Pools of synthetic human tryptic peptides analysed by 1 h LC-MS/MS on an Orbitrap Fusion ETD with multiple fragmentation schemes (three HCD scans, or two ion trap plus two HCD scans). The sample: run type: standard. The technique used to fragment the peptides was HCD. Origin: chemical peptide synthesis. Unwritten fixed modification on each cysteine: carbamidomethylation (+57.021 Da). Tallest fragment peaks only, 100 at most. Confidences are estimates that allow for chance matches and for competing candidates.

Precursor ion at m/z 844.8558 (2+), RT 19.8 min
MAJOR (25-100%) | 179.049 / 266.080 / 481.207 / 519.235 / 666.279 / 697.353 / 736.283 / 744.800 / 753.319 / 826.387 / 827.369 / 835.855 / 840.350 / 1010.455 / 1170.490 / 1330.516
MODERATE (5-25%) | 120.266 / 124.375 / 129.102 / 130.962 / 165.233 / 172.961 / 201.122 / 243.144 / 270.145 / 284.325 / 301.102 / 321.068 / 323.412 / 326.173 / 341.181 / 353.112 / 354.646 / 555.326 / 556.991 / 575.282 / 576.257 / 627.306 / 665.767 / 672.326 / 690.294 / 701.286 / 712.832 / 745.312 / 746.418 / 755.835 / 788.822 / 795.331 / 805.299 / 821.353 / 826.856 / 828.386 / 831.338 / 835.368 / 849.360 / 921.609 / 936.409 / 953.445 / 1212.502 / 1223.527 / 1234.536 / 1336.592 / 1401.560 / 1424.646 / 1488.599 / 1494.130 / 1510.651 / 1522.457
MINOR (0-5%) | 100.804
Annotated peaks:
y1: 179.05
y2: 266.08
y3: 353.11
y4: 481.21
y6: 666.28
y7: 753.32
y8: 840.35
y9: 953.45
y10: 1010.46
y11: 1170.49
y12: 1330.52
y12^2: 665.77
y13: 1401.56
y13^2: 701.29
y14: 1488.60
y14^2: 744.80
b2: 201.12
b7: 736.28
b8: 849.36
b9: 936.41
b13: 1336.59
b15: 1510.65
b15^2: 755.84
b3-H2O: 270.15
b4-H2O: 341.18
b8-H2O: 831.34
prec-H2O^2: 835.86
internal CC: 321.07
What it could be:
1. LSSACCGLSSGQKSSC | 99%
Molecular formula: C63H109N21O27S3; Matched intensity: 60%; Neutral mass: 1687.697 Da; Order not fixed by the main ion series: L1-S2, G11-Q12